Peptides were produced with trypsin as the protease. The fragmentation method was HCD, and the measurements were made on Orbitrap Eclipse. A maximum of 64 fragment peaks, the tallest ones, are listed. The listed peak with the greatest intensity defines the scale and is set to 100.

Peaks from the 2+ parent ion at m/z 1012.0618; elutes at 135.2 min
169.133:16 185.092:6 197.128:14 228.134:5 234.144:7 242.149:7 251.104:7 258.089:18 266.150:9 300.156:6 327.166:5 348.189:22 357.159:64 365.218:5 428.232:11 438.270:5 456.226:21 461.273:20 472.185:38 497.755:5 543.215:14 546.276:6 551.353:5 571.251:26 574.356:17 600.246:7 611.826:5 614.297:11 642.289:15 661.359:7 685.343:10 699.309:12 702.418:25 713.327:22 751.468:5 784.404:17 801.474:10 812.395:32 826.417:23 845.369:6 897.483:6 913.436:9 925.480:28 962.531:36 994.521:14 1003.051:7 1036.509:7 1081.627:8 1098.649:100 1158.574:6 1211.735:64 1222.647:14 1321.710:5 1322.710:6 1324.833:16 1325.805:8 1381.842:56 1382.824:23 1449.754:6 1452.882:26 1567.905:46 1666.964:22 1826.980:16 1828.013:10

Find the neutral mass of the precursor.
Subtract 1.00728 from the m/z and multiply the result by 2: 2022.109 Da.

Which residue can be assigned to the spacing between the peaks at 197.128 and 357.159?
Observed 160.031, residue mass 160.031, matched to cysteine (C) with carbamidomethylation.

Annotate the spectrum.
a2 (169.133), internal SP (185.092), b2 (197.128), internal VQ (228.134), y2 (234.144), internal QL (242.149), internal PC(cam) (258.089), y3 (348.189), b3 (357.159), a4 (428.232), internal PLVQ (438.270), b4 (456.226), y4 (461.273), internal PC(cam)VD (472.185), internal PLVQL (551.353), b5 (571.251), y5 (574.356), internal PC(cam)VDAG (600.246), a6 (614.297), b6 (642.289), b7 (699.309), y6 (702.418), a8 (784.404), y7 (801.474), b8 (812.395), a9 (897.483), b9 (925.480), y18^2 (962.531), precursor-H2O^2 (1003.051), y10-NH3 (1081.627), y10 (1098.649), y11 (1211.735), b12 (1222.647), b13 (1321.710), b13 13C (1322.710), y12 (1324.833), y13 (1381.842), b14 (1449.754), y14 (1452.882), y15 (1567.905), y16 (1666.964), y17 (1826.980)

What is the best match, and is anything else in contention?
#1 VPC(cam)VDAGLISPLVQLLNSK - 0.99

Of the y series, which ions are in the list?
y2, y3, y4, y5, y6, y7, y10, y11, y12, y13, y14, y15, y16, y17 and y18.

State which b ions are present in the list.
b2, b3, b4, b5, b6, b7, b8, b9, b12, b13 and b14.